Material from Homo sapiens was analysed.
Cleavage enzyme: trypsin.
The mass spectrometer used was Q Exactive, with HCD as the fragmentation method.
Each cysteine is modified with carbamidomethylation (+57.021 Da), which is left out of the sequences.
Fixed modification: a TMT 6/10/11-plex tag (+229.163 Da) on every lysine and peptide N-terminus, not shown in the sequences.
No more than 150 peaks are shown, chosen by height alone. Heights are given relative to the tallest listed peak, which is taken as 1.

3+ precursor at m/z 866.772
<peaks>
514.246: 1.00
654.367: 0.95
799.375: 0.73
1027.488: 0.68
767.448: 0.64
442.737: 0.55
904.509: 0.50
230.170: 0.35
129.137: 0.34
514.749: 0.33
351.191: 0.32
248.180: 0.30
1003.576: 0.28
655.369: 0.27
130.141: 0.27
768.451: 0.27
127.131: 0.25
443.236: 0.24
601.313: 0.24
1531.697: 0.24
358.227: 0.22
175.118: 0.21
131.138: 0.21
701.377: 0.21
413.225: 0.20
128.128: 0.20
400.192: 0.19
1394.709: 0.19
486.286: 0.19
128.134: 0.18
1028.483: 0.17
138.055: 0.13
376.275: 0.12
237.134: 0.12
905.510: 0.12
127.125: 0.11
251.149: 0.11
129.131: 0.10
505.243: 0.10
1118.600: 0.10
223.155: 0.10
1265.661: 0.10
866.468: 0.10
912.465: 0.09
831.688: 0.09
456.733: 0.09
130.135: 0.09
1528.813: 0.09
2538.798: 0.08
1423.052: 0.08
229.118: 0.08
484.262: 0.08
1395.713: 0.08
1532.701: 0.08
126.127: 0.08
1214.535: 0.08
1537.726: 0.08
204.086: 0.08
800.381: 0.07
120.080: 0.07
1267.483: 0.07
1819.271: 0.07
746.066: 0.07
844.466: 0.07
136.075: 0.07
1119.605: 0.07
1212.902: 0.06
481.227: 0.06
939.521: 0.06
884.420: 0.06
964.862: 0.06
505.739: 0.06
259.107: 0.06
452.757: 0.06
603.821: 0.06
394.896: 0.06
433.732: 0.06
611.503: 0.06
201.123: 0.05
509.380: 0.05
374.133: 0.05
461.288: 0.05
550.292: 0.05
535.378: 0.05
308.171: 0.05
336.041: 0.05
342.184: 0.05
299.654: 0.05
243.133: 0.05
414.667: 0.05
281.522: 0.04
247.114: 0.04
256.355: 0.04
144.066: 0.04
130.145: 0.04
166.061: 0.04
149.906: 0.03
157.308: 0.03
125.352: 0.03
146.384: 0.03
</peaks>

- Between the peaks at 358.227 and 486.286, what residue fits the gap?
  The step is 128.059; glutamine (Q) has residue mass 128.059 and matches it.

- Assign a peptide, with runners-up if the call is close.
  QQDM(ox)DLDIEFDVHLGIAHTR [fairly high]

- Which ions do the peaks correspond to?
  175.118  y1
413.225  y3
484.262  y4
654.367  y6
767.448  y7
904.509  y8
452.757  y8^2
1003.576  y9
1118.600  y10
1265.661  y11
1394.709  y12
358.227  b1
486.286  b2
601.313  b3
799.375  b5-CH4SO
912.465  b6-CH4SO
1027.488  b7-CH4SO
1531.697  b11-CH4SO
308.171  HLG internal
120.080  imm(F)
230.170  cleaved tag
126.127  reporter ion
127.125  reporter ion
127.131  reporter ion
128.128  reporter ion
128.134  reporter ion
129.131  reporter ion
129.137  reporter ion
130.135  reporter ion
130.141  reporter ion
130.145  reporter ion
131.138  reporter ion
655.369  y6+i
768.451  y7+i
800.381  b5-CH4SO+i
905.510  y8+i
1028.483  b7-CH4SO+i
1119.605  y10+i
1395.713  y12+i
1532.701  b11-CH4SO+i

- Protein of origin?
  Glutamine--fructose-6-phosphate aminotransferase [isomerizing] 1 (GFPT1, Q06210), residues 76 to 95.

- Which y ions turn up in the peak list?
  y1, y3, y4, y6, y7, y8, y9, y10, y11 and y12.

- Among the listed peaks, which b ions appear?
  b1, b2 and b3.